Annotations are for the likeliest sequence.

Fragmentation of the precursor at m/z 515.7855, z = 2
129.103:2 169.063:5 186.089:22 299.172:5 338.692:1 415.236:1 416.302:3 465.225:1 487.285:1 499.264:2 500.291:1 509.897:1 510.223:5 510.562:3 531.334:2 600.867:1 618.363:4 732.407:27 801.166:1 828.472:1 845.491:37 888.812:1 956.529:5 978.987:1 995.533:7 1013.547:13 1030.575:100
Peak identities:
mz,ion
416.302,y3 +LRK
531.334,y4 +D
618.363,y5 +S
732.407,y6 +N
845.491,y7 +L
186.089,b2 +GQ
299.172,b3 +L
129.103,y1-H2O
828.472,y7-NH3
956.529,y8-NH3
169.063,b2-NH3
1030.575,p
Best candidate: GQLNSDLRK (confident)
Formula: C42H75N15O15
Theoretical neutral mass: 1029.5567 Da
Bonds covered: 5 of 8
Specificity: one end was not made by the enzyme

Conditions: This sample is of Diplonema papillatum origin. The sample: strain: ATCC 50162; material: cells; medium: ocean salt medium with 1% horse serum and 0.04% yeast extract; time: late exponential phase. Proteins were subjected to digestion with trypsin. The instrument was LTQ Orbitrap Elite. Where isotope peaks gave a fragment's charge, it was converted to its singly charged m/z.